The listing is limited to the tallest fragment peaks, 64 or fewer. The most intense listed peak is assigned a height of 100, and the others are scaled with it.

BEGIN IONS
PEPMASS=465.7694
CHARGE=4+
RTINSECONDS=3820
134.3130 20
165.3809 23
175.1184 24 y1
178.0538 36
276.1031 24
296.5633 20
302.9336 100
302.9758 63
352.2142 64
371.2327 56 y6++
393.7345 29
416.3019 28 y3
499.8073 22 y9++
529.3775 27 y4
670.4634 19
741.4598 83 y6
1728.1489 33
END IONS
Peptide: AKRDFLMSGLPDLLKR
Chance of being right: 90%
Formula: C83H142N24O22S
Precursor mass error: +1.8 ppm
Bond coverage: 5 of 15
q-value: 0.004
Residues whose order the peaks leave open: A1-M7, S8-L10, P11-D12, L14-K15

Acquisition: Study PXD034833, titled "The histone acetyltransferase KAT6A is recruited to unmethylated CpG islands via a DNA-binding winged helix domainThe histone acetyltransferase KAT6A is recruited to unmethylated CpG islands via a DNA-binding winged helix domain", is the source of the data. Taxon: Homo sapiens. Experimental condition: strain: HEK293; material: cells; extract: FLAG immunoprecipitation. Protein digestion was performed with trypsin. Acquired on Q Exactive HF with HCD.